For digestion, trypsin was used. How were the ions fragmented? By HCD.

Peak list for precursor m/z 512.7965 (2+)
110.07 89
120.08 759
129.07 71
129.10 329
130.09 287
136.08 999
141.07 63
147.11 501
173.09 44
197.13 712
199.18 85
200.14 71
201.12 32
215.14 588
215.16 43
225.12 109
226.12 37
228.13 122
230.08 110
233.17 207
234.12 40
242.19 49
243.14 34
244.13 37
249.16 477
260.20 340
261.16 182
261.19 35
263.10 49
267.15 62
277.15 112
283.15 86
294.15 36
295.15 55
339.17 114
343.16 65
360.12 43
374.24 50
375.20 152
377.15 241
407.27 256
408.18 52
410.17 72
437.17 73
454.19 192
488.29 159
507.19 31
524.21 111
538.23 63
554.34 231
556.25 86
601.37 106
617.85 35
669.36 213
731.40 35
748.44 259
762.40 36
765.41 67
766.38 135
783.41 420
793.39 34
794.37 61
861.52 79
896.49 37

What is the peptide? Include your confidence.
#1 YLFINLNK (prob. 0.98)

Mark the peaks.
imm(F) = 120.08; y1-H2O = 129.10; y1-NH3 = 130.09; imm(Y) = 136.08; y1 = 147.11; y2-NH3 = 244.13; a2 = 249.16; y2 = 261.16; b2 = 277.15; y3 = 374.24; int(FIN) = 375.20; y4 = 488.29; y5 = 601.37; y6-NH3 = 731.40; y6 = 748.44; y7 = 861.52

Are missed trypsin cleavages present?
No.

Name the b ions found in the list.
b2.

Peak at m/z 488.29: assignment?
m/z 488.29, ion y4, the last 4 residues (NLNK), charge 1+.

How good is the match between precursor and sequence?
The calculated m/z equals 512.7949; accordingly, the error equals +3.1 ppm.